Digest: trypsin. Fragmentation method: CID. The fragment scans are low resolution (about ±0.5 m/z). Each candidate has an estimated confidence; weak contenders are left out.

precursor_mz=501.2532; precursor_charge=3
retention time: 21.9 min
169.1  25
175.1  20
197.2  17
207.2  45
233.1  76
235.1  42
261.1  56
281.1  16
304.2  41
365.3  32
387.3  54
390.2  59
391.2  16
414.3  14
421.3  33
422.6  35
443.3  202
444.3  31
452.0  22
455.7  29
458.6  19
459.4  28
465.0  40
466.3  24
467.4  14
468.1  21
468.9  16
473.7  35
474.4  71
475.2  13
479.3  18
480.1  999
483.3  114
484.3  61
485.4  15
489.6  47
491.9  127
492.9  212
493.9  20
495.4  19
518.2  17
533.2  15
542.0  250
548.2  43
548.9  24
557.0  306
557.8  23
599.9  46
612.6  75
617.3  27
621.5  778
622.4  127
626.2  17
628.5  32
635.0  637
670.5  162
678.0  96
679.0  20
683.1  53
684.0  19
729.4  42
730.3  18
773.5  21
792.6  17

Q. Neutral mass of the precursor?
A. Evaluating 3 × (m/z − 1.00728) gives 1500.738 Da.

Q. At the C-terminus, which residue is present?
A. The residue is arginine (R).

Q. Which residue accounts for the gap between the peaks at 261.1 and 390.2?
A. Between the peaks lies a gap of 129.1, matching glutamate (E), for which the residue mass is 129.0.

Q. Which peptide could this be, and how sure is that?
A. M[Oxidation]LEQVRPQAEER [99%]

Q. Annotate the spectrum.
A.
- y1, 175.1
- a2, 233.1
- b2, 261.1
- y2, 304.2
- y6++, 365.3
- b6++, 387.3
- b3, 390.2
- b3 isotope, 391.2
- y7++, 443.3
- y8++, 492.9
- y9++, 557.0
- b10++, 599.9
- b5, 617.3
- y10++, 621.5
- y11++, 678.0
- y6, 729.4
- y6 isotope, 730.3
- b6, 773.5

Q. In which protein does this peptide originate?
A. Trigger factor (tig, A0A1M6FL79, Butyrivibrio fibrisolvens), residues 344 to 355.